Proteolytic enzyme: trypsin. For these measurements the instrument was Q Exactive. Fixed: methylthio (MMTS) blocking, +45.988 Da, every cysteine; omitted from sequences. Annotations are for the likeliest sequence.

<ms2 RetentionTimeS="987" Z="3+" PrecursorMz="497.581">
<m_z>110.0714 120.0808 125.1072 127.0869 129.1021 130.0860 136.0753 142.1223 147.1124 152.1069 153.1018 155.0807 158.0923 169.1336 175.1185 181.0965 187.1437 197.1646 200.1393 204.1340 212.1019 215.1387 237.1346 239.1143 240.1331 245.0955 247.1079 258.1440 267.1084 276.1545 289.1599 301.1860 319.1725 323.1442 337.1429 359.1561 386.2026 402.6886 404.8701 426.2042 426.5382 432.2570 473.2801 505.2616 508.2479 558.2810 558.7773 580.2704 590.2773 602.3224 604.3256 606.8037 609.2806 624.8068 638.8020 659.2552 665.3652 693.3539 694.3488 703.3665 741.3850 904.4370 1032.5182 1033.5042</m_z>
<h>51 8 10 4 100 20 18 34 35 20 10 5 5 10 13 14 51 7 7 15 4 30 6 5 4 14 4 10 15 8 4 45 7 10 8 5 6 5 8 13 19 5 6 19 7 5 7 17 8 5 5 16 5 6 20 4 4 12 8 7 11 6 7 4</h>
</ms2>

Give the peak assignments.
[(147.1124, "y1 +K"), (276.1545, "y2 +E"), (505.2616, "y4 +TQ"), (604.3256, "y5 +V"), (741.3850, "y6 +H"), (904.4370, "y7 +Y"), (1032.5182, "y8 +Q"), (590.2773, "y9 2+ +M(ox)"), (638.8020, "y10 2+ +P"), (426.2042, "y10 3+"), (215.1387, "b2 +LT"), (129.1021, "y1-H2O"), (130.0860, "y1-NH3"), (258.1440, "y2-H2O"), (386.2026, "y3-H2O"), (508.2479, "y8-NH3 2+"), (606.8037, "y10-CH4SO 2+"), (187.1437, "a2"), (359.1561, "TQE internal"), (110.0714, "immonium H"), (136.0753, "immonium Y"), (426.5382, "y10 3+ isotope")]

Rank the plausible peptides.
LTPM(ox)QYHVTQEK (prob. 0.99)